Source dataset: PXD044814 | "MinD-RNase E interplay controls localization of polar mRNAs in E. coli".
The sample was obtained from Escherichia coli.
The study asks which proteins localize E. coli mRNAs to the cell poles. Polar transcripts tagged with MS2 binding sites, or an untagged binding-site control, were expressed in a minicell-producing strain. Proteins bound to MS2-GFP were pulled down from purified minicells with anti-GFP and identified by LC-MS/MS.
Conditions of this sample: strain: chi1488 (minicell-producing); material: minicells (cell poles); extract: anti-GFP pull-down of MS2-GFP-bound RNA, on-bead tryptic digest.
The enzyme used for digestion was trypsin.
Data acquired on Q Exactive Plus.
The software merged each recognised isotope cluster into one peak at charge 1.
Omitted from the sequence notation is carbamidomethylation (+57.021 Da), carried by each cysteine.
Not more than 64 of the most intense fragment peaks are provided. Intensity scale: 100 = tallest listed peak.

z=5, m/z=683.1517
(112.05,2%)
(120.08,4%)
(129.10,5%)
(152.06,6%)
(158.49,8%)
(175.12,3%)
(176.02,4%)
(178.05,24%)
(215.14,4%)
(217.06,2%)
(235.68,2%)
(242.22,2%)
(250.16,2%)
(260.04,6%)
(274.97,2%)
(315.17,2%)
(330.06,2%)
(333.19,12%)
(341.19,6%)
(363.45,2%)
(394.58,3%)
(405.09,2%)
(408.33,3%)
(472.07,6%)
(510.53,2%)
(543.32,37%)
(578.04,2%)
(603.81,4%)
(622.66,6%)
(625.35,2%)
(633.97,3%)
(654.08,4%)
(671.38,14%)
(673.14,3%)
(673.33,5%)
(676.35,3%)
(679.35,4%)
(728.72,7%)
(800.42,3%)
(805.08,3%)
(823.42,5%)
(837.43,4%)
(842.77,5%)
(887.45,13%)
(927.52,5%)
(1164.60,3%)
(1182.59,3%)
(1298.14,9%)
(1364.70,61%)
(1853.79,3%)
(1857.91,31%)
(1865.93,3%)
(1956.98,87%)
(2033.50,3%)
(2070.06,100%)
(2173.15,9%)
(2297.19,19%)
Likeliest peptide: GVRRPDGSVIRFDGNACVLLNNNSEQPIGTR (prob. 0.90)
Elemental formula: C142H235N49O47S
Mass error: -0.1 ppm
Matched intensity: 57%
Bond coverage: 10 of 30
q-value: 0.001
Organism: Escherichia coli
Neutral mass: 3410.722 Da
Residues whose order the peaks leave open: G1-D6, G7-C17, L20-N21, E25-Q26, P27-I28, G29-T30
Interpreted peaks: 175.12 y1+, 333.19 y3+, 543.32 y5+, 800.42 y7+, 887.45 y8+, 341.19 b6++, 1857.91 b17+, 1956.98 b18+, 2070.06 b19+, 2297.19 b21+, 315.17 y3-H2O+, 1298.14 b24-NH3++, 129.10 a2+, 120.08 Imm-F